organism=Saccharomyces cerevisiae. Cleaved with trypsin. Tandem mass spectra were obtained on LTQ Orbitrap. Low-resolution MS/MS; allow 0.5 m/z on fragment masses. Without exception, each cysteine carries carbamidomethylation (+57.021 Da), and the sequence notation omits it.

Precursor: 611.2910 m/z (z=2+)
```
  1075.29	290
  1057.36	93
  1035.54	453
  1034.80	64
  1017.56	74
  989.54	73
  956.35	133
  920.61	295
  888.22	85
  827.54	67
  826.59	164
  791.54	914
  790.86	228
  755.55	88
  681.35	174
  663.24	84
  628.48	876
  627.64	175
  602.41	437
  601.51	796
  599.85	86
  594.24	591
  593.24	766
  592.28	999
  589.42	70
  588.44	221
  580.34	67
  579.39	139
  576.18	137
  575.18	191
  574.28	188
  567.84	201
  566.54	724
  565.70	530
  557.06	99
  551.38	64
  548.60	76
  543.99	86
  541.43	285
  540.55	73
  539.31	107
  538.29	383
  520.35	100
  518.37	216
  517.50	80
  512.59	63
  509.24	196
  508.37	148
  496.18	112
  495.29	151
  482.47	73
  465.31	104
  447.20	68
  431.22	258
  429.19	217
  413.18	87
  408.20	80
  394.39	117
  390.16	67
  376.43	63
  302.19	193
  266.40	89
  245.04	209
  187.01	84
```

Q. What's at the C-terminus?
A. K, that is, lysine.

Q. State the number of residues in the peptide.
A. Peptide length = 10 residues.

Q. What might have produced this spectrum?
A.
1) DADEYSFQLK[Label:13C(6)]: 99%

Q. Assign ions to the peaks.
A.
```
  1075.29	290 none
  1057.36	93 none
  1035.54	453 y8+
  1034.80	64 none
  1017.56	74 y8-H2O+
  989.54	73 none
  956.35	133 b8+
  920.61	295 y7+
  888.22	85 none
  827.54	67 none
  826.59	164 none
  791.54	914 y6+
  790.86	228 none
  755.55	88 none
  681.35	174 b6+
  663.24	84 b6-H2O+
  628.48	876 y5+
  627.64	175 none
  602.41	437 none
  601.51	796 none
  599.85	86 none
  594.24	591 none
  593.24	766 none
  592.28	999 none
  589.42	70 none
  588.44	221 none
  580.34	67 none
  579.39	139 none
  576.18	137 none
  575.18	191 none
  574.28	188 none
  567.84	201 none
  566.54	724 none
  565.70	530 none
  557.06	99 none
  551.38	64 none
  548.60	76 none
  543.99	86 none
  541.43	285 y4+
  540.55	73 none
  539.31	107 none
  538.29	383 none
  520.35	100 none
  518.37	216 y8++
  517.50	80 none
  512.59	63 none
  509.24	196 none
  508.37	148 none
  496.18	112 none
  495.29	151 none
  482.47	73 none
  465.31	104 none
  447.20	68 none
  431.22	258 b4+
  429.19	217 none
  413.18	87 b4-H2O+
  408.20	80 none
  394.39	117 y3+
  390.16	67 none
  376.43	63 y3-H2O+
  302.19	193 b3+
  266.40	89 y2+
  245.04	209 none
  187.01	84 b2+
```

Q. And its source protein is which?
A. Protein phosphatase 2C homolog 7, mitochondrial (PTC7, P38797), residues 246 to 255.

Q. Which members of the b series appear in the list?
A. b2, b3, b4, b6 and b8.

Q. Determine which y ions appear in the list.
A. y2, y3, y4, y5, y6, y7 and y8.

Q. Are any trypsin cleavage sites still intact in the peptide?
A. No missed cleavages.